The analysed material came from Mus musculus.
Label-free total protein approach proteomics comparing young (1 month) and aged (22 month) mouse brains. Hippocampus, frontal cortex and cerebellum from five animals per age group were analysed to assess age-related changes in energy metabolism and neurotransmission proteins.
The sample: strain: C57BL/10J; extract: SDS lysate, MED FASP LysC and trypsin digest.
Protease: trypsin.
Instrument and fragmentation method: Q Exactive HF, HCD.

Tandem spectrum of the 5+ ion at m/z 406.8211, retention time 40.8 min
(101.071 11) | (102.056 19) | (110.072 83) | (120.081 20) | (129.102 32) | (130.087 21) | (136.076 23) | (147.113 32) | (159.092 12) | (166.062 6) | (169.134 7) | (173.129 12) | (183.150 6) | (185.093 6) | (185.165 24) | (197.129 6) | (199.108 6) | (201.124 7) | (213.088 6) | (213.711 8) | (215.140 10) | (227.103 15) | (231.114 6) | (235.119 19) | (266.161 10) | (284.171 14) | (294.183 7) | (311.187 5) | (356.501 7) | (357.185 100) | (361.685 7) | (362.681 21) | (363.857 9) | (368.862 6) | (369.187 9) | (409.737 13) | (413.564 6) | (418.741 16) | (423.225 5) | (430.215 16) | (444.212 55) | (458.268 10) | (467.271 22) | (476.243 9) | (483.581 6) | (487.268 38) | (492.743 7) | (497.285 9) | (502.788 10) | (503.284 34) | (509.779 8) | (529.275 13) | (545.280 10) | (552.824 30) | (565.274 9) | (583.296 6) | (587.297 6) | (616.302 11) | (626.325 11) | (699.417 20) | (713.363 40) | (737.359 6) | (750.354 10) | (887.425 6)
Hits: {"HPDRFAYPIPHTTRPPK": "firm"}
Mods: none | Elemental formula: C94H140N28O23 | Calculated mass: 2029.0646 Da | Precursor mass error: +2.2 ppm | Share of listed intensity explained: 41% | Stretches of unproven order: H1-P2, D3-A6, T12-P16
Fragment assignments: 147.113 y1 | 699.417 y6 | 418.741 y7++ | 467.271 y8++ | 235.119 b2 | 362.681 b6++ | 887.425 b7 | 444.212 b7++ | 492.743 b8++ | 129.102 y1-H2O | 130.087 y1-NH3 | 409.737 y7-H2O++ | 458.268 y8-H2O++ | 369.187 internal PDR | 587.297 internal PDRFA | 750.354 internal PDRFAY | 110.072 imm. H | 120.081 imm. F | 136.076 imm. Y